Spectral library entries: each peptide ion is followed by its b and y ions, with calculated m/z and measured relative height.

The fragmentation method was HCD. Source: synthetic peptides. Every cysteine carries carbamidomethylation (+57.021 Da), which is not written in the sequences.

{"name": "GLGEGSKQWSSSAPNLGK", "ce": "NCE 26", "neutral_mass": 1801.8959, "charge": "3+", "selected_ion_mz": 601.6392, "mz": [171.113,204.134,228.134,264.661,317.218,357.177,387.211,472.235,515.751,528.314,599.351,602.783,651.844,686.383,695.360,723.870,757.384,773.415,788.392,816.902,860.447,943.463,1030.495,1046.526,1174.585], "intensity": [14,3,6,2,2,4,1,3,5,26,10,1,3,15,4,31,8,24,9,100,16,4,2,5,3], "ann": ["b2","y2","b3","y5²⁺","y3","b4","y8²⁺","b9²⁺","b10²⁺","y5","y6","b12²⁺","y12²⁺","y7","y13²⁺","y14²⁺","b8","y8","y15²⁺","y16²⁺","y9","b9","b10","y10","y11"]}

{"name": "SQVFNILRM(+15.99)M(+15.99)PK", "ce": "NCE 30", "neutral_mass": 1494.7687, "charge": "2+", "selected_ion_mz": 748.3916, "mz": [147.113,216.098,244.166,315.166,391.201,462.235,479.777,538.236,553.295,576.278,591.312,640.846,689.362,694.337,704.876,807.422,920.506,958.547,1034.549,1181.617,1252.618,1280.685], "intensity": [7,100,45,41,7,3,3,19,4,7,12,13,12,10,3,15,4,11,17,16,14,7], "ann": ["y1","b2","y2","b3","y3","b4","b8²⁺","y4","b9²⁺","b5","y9²⁺","y10²⁺","b6","y5","y11²⁺","y6","y7","b8","y8","y9","b10","y10"]}

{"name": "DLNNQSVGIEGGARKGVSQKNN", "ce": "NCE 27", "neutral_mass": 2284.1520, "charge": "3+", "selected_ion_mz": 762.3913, "mz": [133.061,229.118,247.104,343.161,457.204,585.263,608.331,672.853,729.395,757.905,807.440,850.956,914.985,972.006,1020.035,1029.028], "intensity": [11,26,5,11,11,11,11,11,11,95,42,100,42,42,5,37], "ann": ["y1","b2","y2","b3","b4","b5","y12²⁺","y13²⁺","y14²⁺","y15²⁺","y16²⁺","y17²⁺","y18²⁺","y19²⁺","b20²⁺","y20²⁺"]}

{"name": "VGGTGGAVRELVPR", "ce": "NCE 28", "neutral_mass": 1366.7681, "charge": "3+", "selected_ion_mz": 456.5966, "mz": [157.097,214.119,272.172,498.801,527.312,577.836,597.336,606.346,634.857], "intensity": [6,1,1,2,13,6,2,32,100], "ann": ["b2","b3","y2","y9²⁺","y10²⁺","y11²⁺","b13²⁺","y12²⁺","y13²⁺"]}

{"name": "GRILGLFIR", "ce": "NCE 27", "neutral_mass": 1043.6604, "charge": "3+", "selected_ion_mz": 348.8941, "mz": [175.119,214.130,218.139,249.163,288.203,327.214,435.271,440.298,497.319,548.355,605.377,610.404], "intensity": [20,12,11,1,41,16,100,6,78,8,22,23], "ann": ["y1","b2","y3²⁺","b5²⁺","y2","b3","y3","b4","b5","y4","y5","b6"]}

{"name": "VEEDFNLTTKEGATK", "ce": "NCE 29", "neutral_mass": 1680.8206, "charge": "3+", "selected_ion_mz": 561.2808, "mz": [147.113,229.118,248.160,376.219,418.230,474.772,505.262,531.793,605.327,633.357,662.841,727.362,734.404,791.883,835.452,948.536,1062.579], "intensity": [15,43,7,11,2,5,11,12,30,8,26,100,18,64,43,11,13], "ann": ["y1","b2","y2","y4","y8²⁺","y9²⁺","y5","y10²⁺","y11²⁺","y6","y12²⁺","y13²⁺","y7","y14²⁺","y8","y9","y10"]}

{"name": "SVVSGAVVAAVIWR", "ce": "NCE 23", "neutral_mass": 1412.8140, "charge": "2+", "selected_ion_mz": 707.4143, "mz": [175.119,187.108,286.176,361.198,474.282,501.267,573.351,600.335,614.364,644.388,699.404,715.425,770.441,814.493,841.478,913.562,984.599,1041.620,1128.652,1227.721], "intensity": [25,43,32,22,36,30,24,33,32,47,20,61,24,100,12,44,15,37,62,12], "ann": ["y1","b2","b3","y2","y3","b6","y4","b7","y12²⁺","y5","b8","y6","b9","y7","b10","y8","y9","y10","y11","y12"]}